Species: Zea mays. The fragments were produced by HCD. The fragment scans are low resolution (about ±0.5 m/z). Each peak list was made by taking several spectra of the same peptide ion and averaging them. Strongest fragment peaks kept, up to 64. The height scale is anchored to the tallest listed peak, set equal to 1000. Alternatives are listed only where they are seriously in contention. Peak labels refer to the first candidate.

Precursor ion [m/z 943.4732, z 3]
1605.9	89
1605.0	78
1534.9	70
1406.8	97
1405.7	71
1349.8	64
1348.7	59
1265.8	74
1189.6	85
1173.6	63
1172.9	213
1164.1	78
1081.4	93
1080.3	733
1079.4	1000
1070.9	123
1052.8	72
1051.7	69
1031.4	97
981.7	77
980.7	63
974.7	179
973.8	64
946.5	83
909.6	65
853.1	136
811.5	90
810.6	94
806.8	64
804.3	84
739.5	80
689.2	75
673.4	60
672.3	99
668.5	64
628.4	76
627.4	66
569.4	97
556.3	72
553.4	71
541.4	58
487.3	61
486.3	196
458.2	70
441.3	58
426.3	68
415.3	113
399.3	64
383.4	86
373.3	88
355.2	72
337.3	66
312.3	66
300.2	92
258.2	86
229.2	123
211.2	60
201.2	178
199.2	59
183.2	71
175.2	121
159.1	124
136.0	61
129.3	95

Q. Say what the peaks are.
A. y1 +R = 175.2; y2 +H = 312.3; y3 +A = 383.4; y4 +W = 569.4; y5 +V = 668.5; y6 +A = 739.5; y7 +A = 810.6; y8 +V = 909.6; y9 +A = 980.7; y10 +A = 1051.7; y12 +C[Carbamidomethyl]H = 1348.7; y15 +AQG = 1605.0; y21^2 = 1079.4; b2 +DL = 229.2; b3 +A = 300.2; b4 +D = 415.3; b5 +A = 486.3; b6 +W = 672.3; b2-18 = 211.2; b14-17 = 1406.8; a2 = 201.2; imm. W = 159.1; b5 iso1 = 487.3; y15 iso1 = 1605.9

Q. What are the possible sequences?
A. DLADAWPLGSVVAQGC[Carbamidomethyl]HAAVAAVWAHR (prob. 99%)

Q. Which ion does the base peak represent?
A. For m/z 1079.4, the assignment is y21^2: the last 21 residues (PLGSVVAQGCHAAVAAVWAHR), charge 2+.

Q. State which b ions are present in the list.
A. b2, b3, b4, b5 and b6.

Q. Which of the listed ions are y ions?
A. y1, y2, y3, y4, y5, y6, y7, y8, y9, y10, y12, y15 and y21.